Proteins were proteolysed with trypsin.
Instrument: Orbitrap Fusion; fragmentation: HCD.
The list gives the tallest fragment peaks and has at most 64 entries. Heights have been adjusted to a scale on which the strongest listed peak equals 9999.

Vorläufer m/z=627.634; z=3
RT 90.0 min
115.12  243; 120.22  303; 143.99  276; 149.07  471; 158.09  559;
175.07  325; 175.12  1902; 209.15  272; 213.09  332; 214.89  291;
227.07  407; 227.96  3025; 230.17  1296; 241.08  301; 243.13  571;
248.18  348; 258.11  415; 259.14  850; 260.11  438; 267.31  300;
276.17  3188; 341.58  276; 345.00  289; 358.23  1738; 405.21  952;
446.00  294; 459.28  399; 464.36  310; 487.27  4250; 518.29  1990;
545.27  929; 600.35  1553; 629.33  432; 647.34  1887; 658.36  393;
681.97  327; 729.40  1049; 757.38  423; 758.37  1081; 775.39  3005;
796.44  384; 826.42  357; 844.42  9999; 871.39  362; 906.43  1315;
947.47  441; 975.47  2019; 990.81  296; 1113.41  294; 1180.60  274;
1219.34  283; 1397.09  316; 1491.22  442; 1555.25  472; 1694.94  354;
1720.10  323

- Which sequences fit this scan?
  {"(tmt)-QELEDMMQELETR": "99%"}

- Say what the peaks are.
  175.12  y1+
276.17  y2+
405.21  y3+
518.29  y4+
647.34  y5+
775.39  y6+
906.43  y7+
358.23  b1+
487.27  b2+
600.35  b3+
729.40  b4+
844.42  b5+
975.47  b6+
158.09  y1-NH3+
259.14  y2-NH3+
629.33  y5-H2O+
757.38  y6-H2O+
758.37  y6-NH3+
826.42  b5-H2O+
459.28  a2+
947.47  a6+
243.13  int(EL)
258.11  int(QE)
260.11  int(MQ)
230.17  whole tag

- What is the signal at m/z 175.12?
  The ion y1+ gives the peak at m/z 175.12; it corresponds to the last residue (R), charge 1+.

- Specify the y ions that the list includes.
  y1, y2, y3, y4, y5, y6 and y7.